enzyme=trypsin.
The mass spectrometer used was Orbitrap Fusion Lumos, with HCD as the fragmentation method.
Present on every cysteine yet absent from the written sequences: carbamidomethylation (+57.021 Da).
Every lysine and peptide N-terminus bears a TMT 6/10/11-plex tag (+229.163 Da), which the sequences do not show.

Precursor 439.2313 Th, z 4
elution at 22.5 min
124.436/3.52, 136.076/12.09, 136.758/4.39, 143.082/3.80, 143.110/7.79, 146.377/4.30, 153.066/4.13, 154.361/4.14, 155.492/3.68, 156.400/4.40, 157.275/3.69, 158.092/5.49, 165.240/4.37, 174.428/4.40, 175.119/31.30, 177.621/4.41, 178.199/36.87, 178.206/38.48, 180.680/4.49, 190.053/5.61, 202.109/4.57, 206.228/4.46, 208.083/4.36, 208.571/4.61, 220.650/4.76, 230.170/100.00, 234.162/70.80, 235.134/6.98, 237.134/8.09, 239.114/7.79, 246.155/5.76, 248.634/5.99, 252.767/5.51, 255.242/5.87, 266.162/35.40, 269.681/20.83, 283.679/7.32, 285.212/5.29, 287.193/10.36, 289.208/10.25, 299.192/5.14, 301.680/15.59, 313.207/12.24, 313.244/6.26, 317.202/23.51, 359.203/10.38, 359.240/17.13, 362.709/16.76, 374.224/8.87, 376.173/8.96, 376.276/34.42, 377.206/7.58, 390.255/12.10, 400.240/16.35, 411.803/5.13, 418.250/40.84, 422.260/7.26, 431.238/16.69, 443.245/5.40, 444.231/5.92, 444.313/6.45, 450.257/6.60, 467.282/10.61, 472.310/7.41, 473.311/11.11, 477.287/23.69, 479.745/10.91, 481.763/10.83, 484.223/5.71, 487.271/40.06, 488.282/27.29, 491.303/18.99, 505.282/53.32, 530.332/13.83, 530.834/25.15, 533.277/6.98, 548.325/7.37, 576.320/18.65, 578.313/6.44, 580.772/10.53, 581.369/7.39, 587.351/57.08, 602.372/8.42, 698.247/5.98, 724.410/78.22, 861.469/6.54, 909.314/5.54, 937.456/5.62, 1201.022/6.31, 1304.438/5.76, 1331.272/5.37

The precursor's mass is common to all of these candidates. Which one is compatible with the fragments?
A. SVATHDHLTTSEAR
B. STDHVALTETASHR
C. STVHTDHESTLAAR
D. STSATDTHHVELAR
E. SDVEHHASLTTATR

It's D: STSATDTHHVELAR. b and y ions matched in the spectrum: 3 for A, 4 for B, 5 for C, 14 for D and 2 for E.

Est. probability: 0.99
Assigned peaks: y1 175.119, y2 246.155, y3 359.240, y4 488.282, y5 587.351, y6 724.410, y6^2 362.709, y7 861.469, y7^2 431.238, y8^2 481.763, b1 317.202, b2 418.250, b3 505.282, b4 576.320, y1-17 158.092, b2-18 400.240, b3-18 487.271, a1 289.208, a2 390.255, a3 477.287, a4 548.325, internal THH 376.173, whole tag 230.170